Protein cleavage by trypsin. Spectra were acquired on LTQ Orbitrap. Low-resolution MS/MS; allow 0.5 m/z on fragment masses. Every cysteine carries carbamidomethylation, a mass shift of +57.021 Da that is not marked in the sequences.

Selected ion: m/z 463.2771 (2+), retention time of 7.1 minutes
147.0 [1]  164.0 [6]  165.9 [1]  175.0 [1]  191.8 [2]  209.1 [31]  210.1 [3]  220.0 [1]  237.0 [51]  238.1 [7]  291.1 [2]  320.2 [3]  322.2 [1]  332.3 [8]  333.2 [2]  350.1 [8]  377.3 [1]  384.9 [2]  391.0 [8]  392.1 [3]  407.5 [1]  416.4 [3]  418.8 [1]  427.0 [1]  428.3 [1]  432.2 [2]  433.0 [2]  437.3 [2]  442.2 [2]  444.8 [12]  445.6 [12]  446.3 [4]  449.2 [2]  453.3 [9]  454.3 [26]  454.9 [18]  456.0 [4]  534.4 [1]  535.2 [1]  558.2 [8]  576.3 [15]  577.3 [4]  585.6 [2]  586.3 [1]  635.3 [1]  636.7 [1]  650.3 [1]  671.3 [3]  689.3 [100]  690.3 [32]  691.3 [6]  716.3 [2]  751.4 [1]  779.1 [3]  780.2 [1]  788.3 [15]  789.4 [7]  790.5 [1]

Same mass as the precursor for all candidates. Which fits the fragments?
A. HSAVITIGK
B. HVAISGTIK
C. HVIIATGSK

Select C (HVIIATGSK).

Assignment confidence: 99%
Marked peaks:
a2+: 209.1
b2+: 237.0
b3+: 350.1
prec-H2O++: 454.3
y6-H2O+: 558.2
y6+: 576.3
y6+ 13C: 577.3
y7-H2O+: 671.3
y7+: 689.3
y7+ 13C: 690.3
y8+: 788.3
y8+ 13C: 789.4